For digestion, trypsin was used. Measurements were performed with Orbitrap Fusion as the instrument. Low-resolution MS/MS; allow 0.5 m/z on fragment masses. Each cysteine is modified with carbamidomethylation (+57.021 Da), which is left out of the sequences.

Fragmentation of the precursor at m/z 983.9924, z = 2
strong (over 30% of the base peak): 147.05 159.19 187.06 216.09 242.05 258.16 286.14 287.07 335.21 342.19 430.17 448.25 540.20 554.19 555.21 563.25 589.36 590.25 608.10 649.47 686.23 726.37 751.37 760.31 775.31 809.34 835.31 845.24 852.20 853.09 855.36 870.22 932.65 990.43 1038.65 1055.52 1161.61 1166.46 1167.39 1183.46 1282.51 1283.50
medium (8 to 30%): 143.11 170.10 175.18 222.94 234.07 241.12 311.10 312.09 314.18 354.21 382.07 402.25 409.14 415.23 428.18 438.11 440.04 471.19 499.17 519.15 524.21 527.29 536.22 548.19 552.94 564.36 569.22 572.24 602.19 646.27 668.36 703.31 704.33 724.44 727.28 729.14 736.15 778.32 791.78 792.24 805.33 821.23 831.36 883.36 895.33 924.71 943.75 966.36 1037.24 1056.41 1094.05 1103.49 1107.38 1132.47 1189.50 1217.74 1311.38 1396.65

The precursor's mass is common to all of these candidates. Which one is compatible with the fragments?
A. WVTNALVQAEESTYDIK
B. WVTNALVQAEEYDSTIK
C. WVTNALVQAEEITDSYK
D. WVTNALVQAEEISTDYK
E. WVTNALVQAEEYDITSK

Option: E; peptide: WVTNALVQAEEYDITSK.

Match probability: 0.99
Fragment ions:
147.05 y1
234.07 y2
258.16 a2
286.14 b2
335.21 y3
448.25 y4
554.19 b5-H2O
555.21 b5-NH3
563.25 y5
572.24 b5
668.36 b6-NH3
726.37 y6
855.36 y7
1055.52 y9
1056.41 y9 13C
1183.46 y10
1282.51 y11
1283.50 y11 13C